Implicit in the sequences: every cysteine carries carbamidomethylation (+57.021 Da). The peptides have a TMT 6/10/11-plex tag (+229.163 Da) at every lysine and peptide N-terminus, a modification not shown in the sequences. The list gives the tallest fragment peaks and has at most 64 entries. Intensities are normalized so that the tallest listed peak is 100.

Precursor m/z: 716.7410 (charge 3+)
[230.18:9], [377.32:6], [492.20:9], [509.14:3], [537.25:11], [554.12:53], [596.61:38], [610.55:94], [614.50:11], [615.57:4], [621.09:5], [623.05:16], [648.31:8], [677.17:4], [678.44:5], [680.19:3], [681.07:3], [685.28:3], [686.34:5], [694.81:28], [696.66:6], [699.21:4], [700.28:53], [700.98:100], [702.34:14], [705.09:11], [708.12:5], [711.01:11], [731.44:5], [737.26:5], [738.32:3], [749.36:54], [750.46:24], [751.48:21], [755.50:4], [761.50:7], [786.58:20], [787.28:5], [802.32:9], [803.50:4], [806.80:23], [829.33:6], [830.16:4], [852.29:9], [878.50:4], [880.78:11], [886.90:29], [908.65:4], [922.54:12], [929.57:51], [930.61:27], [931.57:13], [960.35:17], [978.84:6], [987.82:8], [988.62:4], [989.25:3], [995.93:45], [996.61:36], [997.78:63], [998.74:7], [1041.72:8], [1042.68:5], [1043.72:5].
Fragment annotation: y(6) (648.31), y(7) +I (761.50), y(9) +PA (929.57), y(11)++ +KL (700.28), y(13)++ +PD (806.80), y(14)++ +C (886.90), b(1) +F (377.32), b(2) +C (537.25), b(4) +PD (749.36), b(5)++ +K (554.12), b(6)++ +L (610.55), b(8)++ +PA (694.81), b(10)++ +IA (786.58), b(11)++ +M (852.29), b(12)++ +G (880.78), b(14)++ +TL (987.82), b(4)-H2O (731.44), precursor-H2O+++ (711.01), b(4) 13C (750.46), y(9) 13C (930.61)
Leading candidate: FCPDKLPAIAMGTLR - 99%
Mods: only the fixed ones; Formula: C91[13C]8H164N22[15N]2O24S2; Precursor error: +0.5 ppm; Share of listed intensity explained: 49%; Cleavages seen: 11 of 14; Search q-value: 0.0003; Order not fixed by the main ion series: P3-D4, P7-A8, T13-L14

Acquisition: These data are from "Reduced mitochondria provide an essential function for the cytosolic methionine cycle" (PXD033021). Species: Paratrimastix pyriformis. Sample details: material: cells; tmt channels: differential centrifugation subcellular fractions (LOPIT). Protein cleavage by trypsin. The peptide ions were fragmented by CID; the mass spectrometer was Orbitrap Fusion. Expect fragment mass errors of up to 0.5 m/z.